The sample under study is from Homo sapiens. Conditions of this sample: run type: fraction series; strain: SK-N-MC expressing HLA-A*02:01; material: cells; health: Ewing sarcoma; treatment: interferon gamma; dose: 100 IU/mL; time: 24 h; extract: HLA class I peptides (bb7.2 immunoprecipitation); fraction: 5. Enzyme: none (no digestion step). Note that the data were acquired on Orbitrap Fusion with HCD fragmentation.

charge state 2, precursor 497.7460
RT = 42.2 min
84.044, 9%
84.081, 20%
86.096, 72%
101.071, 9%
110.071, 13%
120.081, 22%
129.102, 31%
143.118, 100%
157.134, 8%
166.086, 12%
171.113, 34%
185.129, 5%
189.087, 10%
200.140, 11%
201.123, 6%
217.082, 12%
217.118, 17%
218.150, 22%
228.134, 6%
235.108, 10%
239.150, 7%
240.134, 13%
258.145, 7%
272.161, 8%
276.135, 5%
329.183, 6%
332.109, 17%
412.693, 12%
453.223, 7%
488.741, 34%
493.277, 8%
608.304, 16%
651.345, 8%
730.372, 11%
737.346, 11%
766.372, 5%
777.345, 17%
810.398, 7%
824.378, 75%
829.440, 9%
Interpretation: GLSEDFQKA
Assignment confidence: firm, 99%
Alternative assignments: none close
Monoisotopic mass: 993.4767 Da | Intensity explained: 78% | Bonds covered: 6 of 8 | Species: Homo sapiens | Residues the ladder does not order: G1-L2, F6-Q7
Assigned peaks: 84.04 Imm-E-H2O | 84.08 Imm-K-NH3 | 86.10 Imm-L/I | 101.07 Imm-Q | 120.08 Imm-F | 143.12 a2 | 171.11 b2 | 189.09 internal SE-CO | 200.14 y2-H2O | 201.12 y2-NH3 | 217.08 internal SE | 218.15 y2 | 240.13 b3-H2O | 258.15 b3 | 276.14 internal FQ | 329.18 y3-NH3 | 332.11 internal SED | 412.69 y7++ | 453.22 b8++ | 488.74 p-H2O++ | 493.28 y4 | 608.30 y5 | 737.35 y6 | 777.35 b7 | 824.38 y7